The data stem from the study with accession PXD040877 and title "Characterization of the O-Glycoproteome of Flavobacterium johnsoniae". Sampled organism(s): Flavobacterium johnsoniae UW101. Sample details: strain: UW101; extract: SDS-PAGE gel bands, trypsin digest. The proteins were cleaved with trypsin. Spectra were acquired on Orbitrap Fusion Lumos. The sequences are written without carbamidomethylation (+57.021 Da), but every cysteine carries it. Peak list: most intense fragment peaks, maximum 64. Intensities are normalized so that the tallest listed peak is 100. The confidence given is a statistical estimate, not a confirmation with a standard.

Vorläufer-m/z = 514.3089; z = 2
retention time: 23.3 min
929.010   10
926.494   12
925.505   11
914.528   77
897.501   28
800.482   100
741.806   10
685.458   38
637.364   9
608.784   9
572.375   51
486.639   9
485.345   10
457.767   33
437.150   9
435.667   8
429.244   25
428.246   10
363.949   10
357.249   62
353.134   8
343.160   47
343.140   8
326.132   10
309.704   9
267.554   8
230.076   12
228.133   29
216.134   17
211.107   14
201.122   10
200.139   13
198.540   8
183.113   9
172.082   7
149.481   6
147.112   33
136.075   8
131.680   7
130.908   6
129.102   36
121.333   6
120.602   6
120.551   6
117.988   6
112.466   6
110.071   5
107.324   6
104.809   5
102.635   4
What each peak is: 129.102 (y1-H2O) | 147.112 (y1) | 183.113 (int LS-H2O) | 200.139 (a2) | 201.122 (int LS) | 211.107 (b2-NH3) | 216.134 (int SK) | 228.133 (b2) | 230.076 (int ND) | 326.132 (b3-NH3) | 343.160 (b3) | 357.249 (y3) | 457.767 (y8^2) | 485.345 (y4) | 572.375 (y5) | 685.458 (y6) | 800.482 (y7) | 897.501 (y8-NH3) | 914.528 (y8)
Sequence: INDLSKPIK [99%]
PTMs: none
Calculated monoisotopic mass: 1026.6073 Da
Precursor mass error: -4.0 ppm
Source protein: Response regulator receiver protein (Fjoh_3526, A5FE22)
Species: Flavobacterium johnsoniae
Precursor neutral mass: 1026.603 Da
Order not shown by the fragments: P7-I8